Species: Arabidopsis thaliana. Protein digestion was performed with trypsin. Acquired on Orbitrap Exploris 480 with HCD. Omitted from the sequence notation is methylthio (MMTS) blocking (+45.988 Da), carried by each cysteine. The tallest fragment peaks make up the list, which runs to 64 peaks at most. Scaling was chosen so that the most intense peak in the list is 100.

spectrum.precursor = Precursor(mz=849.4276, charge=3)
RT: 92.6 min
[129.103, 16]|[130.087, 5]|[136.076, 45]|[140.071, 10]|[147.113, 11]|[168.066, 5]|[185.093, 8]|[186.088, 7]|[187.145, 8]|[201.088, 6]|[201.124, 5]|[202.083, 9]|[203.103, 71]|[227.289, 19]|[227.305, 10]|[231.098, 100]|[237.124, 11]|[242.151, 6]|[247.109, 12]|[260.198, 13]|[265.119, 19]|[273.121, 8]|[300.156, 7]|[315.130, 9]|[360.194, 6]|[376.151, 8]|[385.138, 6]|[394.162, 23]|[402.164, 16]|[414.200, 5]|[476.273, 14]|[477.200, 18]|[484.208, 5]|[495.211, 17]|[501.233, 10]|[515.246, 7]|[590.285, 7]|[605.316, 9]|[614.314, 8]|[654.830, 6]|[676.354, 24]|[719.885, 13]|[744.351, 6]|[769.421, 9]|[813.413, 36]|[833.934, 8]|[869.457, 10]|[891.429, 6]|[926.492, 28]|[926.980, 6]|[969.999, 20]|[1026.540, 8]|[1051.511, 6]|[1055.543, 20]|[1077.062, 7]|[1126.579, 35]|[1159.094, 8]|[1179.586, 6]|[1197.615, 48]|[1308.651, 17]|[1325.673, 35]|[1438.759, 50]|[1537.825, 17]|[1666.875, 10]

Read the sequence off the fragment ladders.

Precursor at m/z 849.4276 and 3+, hence neutral mass 2545.261 Da.

y ions in order from the C-terminus, measured from water plus a proton (19.018):
y1 147.113: +128.095 = K
y2 260.198: +113.085 = L/I
y4 476.273: +216.075 = a gap consistent with D + T, or E + S
y5 605.316: +129.043 = E
y6 676.354: +71.038 = A
y7 813.413: +137.059 = H
y8 926.492: +113.079 = L/I
y9 1055.543: +129.051 = E
y10 1126.579: +71.036 = A
y11 1197.615: +71.036 = A
y12 1325.673: +128.058 = Q
y13 1438.759: +113.086 = L/I
y14 1537.825: +99.066 = V
y15 1666.875: +129.050 = E
What remains between the final y ion and the whole peptide (MH+)? 879.39 = a gap, left open

The b ladder begins at 1.007 (a proton) and is read from the N-terminus:
b2 231.098: +230.091 = a gap consistent with E + T, or M + V
b3 394.162: +163.064 = Y
b4 495.211: +101.049 = T

Across the two ladders, b 495.211 to the complement of y 1666.875: 385.19 = a gap, left open

Reading, N- to C-terminus: [230.091 Da]YT[385.19 Da]EVLQAAELHAE[216.075 Da]LK (unresolved stretches are given as masses). Read L as L or I.

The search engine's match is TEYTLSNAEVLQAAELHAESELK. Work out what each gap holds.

The gap of 230.091 is TE, calculated 230.090.
The gap of 385.19 is LSNA, calculated 385.196.
The gap of 216.075 is SE, calculated 216.075.
Whole peptide: calculated 2545.255 Da, measured 2545.261.

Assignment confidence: 99%
Interpreted peaks: 231.098 (b(2)); 203.103 (a(2)); 1438.759 (y(13)); 1197.615 (y(11)); 136.076 (imm(Y)); 813.413 (y(7)); 1126.579 (y(10)); 1325.673 (y(12)); 926.492 (y(8)); 676.354 (y(6)); 394.162 (b(3)); 1055.543 (y(9)); 969.999 (y(18)(2+)); 265.119 (int. YT); 477.200 (b(4)-H2O); 1308.651 (y(12)-NH3); 1537.825 (y(14)); 495.211 (b(4)); 402.164 (int. SNAE); 129.103 (y(1)-H2O); 476.273 (y(4)); 719.885 (y(13)(2+)); 260.198 (y(2)); 247.109 (int. YT-H2O); 147.113 (y(1)); 237.124 (int. YT-CO); 1666.875 (y(15)); 869.457 (y(16)(2+)); 605.316 (y(5)); 315.130 (int. NAE); 202.083 (int. SN); 769.421 (y(14)(2+)); 273.121 (int. SNA); 1026.540 (y(19)(2+)); 833.934 (y(15)(2+)); 376.151 (b(3)-H2O); 1077.062 (y(20)(2+)); 590.285 (b(5)-H2O); 186.088 (int. NA); 300.156 (int. AEV); 242.151 (int. LQ); 654.830 (y(12)-NH3(2+)); 201.088 (int. AE); 201.124 (int. LS); 130.087 (y(1)-NH3); 414.200 (int. NAEV)